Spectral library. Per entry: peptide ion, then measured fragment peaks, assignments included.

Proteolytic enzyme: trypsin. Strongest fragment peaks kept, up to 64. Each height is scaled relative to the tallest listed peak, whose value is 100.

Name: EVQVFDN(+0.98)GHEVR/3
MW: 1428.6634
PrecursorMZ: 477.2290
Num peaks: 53
101.071 37 immonium Q
102.055 13 a(1)
107.049 3
110.071 27 immonium H
120.081 100 immonium F
126.055 3
129.102 20
130.086 11
131.071 3
133.086 33
136.076 16
138.091 5
145.060 3
147.113 18
152.303 3
155.118 4
156.102 4
159.113 4
167.055 5
175.119 13 y(1)
177.112 11
177.402 3
182.129 11
183.113 79
200.139 7 internal-VQ-28
201.123 41 a(2)
210.123 6
211.108 17 b(2)-18
214.322 3
217.100 3
219.149 11
225.043 4
228.136 4 internal-VQ
235.107 4 internal-FD-28
239.095 15
240.095 4
246.182 5
263.102 6 internal-FD
267.116 3
274.186 10 y(2)
299.062 4
339.166 19 b(3)-18
357.174 4 b(3)
366.181 10
394.178 7
403.229 6 y(3)
531.260 4
597.309 22 y(5)
712.336 35 y(6)
776.429 5
827.367 18 y(7)
828.360 16
974.427 18 y(8)
Assignment confidence: confident

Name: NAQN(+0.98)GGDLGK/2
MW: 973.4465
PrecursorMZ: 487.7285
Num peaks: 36
84.090 11
130.092 12
158.087 16
175.124 11
186.088 36 b(2)
204.129 25 y(2)
245.122 11
280.088 16
297.127 19
314.145 19 b(3)
315.166 19
317.214 42 y(3)
345.093 14
373.192 10
386.188 11 y(8)-18(2+)
432.238 11 y(4)
456.135 14
470.304 16
546.281 53 y(6)
661.282 18
661.316 100 y(7)
661.340 25
708.376 14
754.348 8
771.353 23 y(8)-18
772.326 49
772.352 94 y(8)-17
789.364 11
789.367 45 y(8)
789.409 14
790.387 34
827.397 8
851.423 19
860.409 25 y(9)
870.400 76
878.490 16
Assignment confidence: confident

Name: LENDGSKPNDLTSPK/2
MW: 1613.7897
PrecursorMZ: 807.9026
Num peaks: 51
123.242 2
129.102 17 y(1)-18
130.087 2 y(1)-17
147.112 5 y(1)
154.643 2
215.139 22 a(2)
216.139 2
226.155 14 y(2)-18
230.077 5 internal-ND
243.133 21 b(2)
244.139 5 b(2) iso1
244.165 71 y(2)
254.570 2
283.092 2
287.099 3 internal-NDG
331.197 29 y(3)
341.109 3 internal-END-18
357.176 5 b(3)
359.119 2 internal-END
374.130 5 internal-NDGS
432.245 9 y(4)
472.204 5 b(4)
545.327 24 y(5)
572.304 24 y(11)(2+)
581.223 3
628.289 4 internal-PNDLTS
629.816 5 y(12)(2+)
660.360 3 y(6)
678.326 4 y(13)-17(2+)
686.839 45 y(13)(2+)
733.851 3
742.355 3 y(14)-18(2+)
744.348 4 b(7)
751.357 14 y(14)(2+)
756.379 4 y(7)-18
789.893 4
790.389 9
798.896 15 prec-18(2+)
799.388 16 prec-17(2+)
853.450 3 y(8)-18
871.450 100 y(8)
889.549 4
999.535 16 y(9)
1070.472 14 b(10)
1086.584 3 y(10)
1087.585 4 y(10) iso1
1143.606 25 y(11)
1258.614 5 y(12)
1353.618 3 b(13)-18
1371.646 9 b(13)
1372.663 18 y(13)
Assignment confidence: confident